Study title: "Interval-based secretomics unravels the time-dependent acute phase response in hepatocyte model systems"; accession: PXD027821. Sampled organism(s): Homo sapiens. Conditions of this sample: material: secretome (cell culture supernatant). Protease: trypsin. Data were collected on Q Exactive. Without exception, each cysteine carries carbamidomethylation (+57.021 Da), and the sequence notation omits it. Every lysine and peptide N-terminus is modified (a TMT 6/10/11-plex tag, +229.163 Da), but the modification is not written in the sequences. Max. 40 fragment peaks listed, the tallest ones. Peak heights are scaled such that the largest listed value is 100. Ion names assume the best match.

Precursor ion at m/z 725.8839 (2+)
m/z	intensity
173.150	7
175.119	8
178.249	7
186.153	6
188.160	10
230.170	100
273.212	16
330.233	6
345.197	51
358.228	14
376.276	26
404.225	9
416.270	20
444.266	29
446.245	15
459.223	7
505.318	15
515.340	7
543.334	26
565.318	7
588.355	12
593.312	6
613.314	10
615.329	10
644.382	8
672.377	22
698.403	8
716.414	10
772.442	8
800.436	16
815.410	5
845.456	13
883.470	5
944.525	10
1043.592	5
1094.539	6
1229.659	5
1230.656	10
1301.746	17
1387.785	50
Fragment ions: {"376.276": "y_1", "505.318": "y_2", "358.228": "b_1", "615.329": "b_4", "815.410": "b_6", "330.233": "a_1", "230.170": "intact tag"}
Rank 1: QAADAEMEK
Posterior probability: 0.90
Monoisotopic mass: 1449.7539 Da; Explained intensity: 28%; Bonds covered: 5 of 8; Protein's organism: Homo sapiens; Measured neutral mass: 1449.753 Da